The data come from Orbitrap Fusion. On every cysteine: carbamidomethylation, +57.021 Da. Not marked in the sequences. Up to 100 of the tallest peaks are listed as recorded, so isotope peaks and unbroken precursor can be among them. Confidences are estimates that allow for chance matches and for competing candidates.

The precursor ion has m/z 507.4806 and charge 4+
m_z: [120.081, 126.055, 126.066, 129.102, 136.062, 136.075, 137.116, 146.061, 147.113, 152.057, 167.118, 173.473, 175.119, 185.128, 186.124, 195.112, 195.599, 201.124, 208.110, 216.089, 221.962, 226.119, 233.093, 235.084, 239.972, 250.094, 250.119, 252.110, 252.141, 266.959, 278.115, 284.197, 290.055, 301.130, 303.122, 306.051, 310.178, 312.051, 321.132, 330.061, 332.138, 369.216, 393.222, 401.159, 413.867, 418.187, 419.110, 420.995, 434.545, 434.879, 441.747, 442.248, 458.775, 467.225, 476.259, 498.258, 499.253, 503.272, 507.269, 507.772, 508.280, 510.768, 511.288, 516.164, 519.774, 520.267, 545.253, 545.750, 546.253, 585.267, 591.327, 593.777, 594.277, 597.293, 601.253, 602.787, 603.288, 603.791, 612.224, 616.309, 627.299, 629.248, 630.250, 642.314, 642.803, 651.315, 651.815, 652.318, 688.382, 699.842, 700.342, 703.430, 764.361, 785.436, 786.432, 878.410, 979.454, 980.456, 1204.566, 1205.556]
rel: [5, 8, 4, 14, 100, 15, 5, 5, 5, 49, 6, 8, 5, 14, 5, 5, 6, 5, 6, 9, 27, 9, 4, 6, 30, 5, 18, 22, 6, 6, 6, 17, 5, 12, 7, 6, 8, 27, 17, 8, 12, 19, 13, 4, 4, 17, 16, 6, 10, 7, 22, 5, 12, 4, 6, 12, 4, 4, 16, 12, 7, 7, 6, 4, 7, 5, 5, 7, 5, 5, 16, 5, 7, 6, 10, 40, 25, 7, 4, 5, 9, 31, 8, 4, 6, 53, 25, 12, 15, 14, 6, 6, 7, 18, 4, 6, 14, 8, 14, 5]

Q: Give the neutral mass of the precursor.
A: Computed: 2025.893 Da. Method: (m/z − 1.00728) × 4.

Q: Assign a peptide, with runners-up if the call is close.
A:
* NHS[Phospho]PLPPPQTNHEEPSR[Label:13C(6)15N(4)]: firm

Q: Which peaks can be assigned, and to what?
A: [(185.13, "y1"), (369.22, "y3"), (498.26, "y4"), (627.30, "y5"), (764.36, "y6"), (878.41, "y7"), (979.45, "y8"), (1204.57, "y10"), (602.79, "y10(2+)"), (651.32, "y11(2+)"), (434.55, "y11(3+)"), (699.84, "y12(2+)"), (252.11, "b2"), (419.11, "b3"), (516.16, "b4"), (629.25, "b5"), (167.12, "y1-H2O"), (545.25, "y9-H2O(2+)"), (545.75, "y9-NH3(2+)"), (593.78, "y10-H2O(2+)"), (594.28, "y10-NH3(2+)"), (642.31, "y11-H2O(2+)"), (642.80, "y11-NH3(2+)"), (235.08, "b2-NH3"), (321.13, "b3-H3PO4"), (418.19, "b4-H3PO4"), (612.22, "b5-NH3"), (601.25, "a5"), (434.88, "y11(3+) M+1"), (499.25, "y4 M+1"), (546.25, "y9-NH3(2+) M+1"), (603.29, "y10(2+) M+1"), (603.79, "y10(2+) M+2"), (630.25, "b5 M+1"), (651.82, "y11(2+) M+1"), (652.32, "y11(2+) M+2"), (700.34, "y12(2+) M+1"), (980.46, "y8 M+1"), (1205.56, "y10 M+1")]

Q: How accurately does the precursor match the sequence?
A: Using the theoretical m/z of 507.4806, one obtains an error of 0.0 ppm.

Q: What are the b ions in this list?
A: b2, b3, b4 and b5.